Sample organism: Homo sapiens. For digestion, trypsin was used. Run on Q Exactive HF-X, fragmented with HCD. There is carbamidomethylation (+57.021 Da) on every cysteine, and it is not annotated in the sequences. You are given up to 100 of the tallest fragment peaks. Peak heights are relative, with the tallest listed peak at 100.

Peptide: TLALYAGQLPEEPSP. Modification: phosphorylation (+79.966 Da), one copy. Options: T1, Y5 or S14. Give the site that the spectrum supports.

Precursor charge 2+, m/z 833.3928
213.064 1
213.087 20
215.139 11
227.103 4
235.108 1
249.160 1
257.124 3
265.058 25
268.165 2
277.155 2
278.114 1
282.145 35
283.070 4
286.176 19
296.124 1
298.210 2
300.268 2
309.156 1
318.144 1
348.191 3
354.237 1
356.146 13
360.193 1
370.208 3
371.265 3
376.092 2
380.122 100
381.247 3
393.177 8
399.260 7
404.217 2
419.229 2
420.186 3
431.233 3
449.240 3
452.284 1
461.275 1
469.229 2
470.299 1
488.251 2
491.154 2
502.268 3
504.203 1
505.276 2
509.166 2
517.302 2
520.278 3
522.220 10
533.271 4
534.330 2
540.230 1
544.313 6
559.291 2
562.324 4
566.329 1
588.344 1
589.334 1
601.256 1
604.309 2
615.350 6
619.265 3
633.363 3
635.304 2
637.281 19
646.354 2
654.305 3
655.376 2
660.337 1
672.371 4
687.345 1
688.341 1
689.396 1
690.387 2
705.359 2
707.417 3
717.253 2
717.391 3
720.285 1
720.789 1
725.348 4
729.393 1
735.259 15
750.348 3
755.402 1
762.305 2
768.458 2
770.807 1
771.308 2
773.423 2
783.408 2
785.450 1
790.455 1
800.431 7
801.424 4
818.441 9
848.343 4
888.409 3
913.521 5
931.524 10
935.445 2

S14 is the modified position, so the peptide reads TLALYAGQLPEEPS(+79.97)P. Ion evidence (y3 at 380.122, y6 at 735.259 and b9 at 931.524) fits S14, not Y5. Looking at b3 at 286.176, y3 at 380.122 and y6 at 735.259, the match is with S14, not with T1.

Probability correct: 0.99
Peaks accounted for: 380.122 y3 | 282.145 y3-H3PO4 | 265.058 y2-H2O | 637.281 y6-H3PO4 | 286.176 b3 | 735.259 y6 | 356.146 internal-PEE | 215.139 b2 | 931.524 b9 | 818.441 b8 | 399.260 b4 | 800.431 b8-H2O | 544.313 b5-H2O | 615.350 b6-H2O | 913.521 b9-H2O | 562.324 b5 | 283.070 y2 | 227.103 internal-PE | 848.343 y7 | 672.371 b7-H2O | 420.186 internal-YAGQ | 348.191 internal-ALY | 633.363 b6 | 381.247 b4-H2O | 257.124 internal-AGQ | 370.208 internal-AGQL | 371.265 a4 | 469.229 internal-LPEE | 419.229 internal-ALYA | 534.330 a5 | 491.154 y4-H2O | 298.210 internal-LAL | 690.387 b7 | 268.165 b3-H2O | 717.253 y6-H2O | 509.166 y4 | 277.155 internal-LY | 935.445 y9-H3PO4 | 249.160 internal-LY-CO | 540.230 y5-H3PO4 | 461.275 internal-LALY | 235.108 internal-YA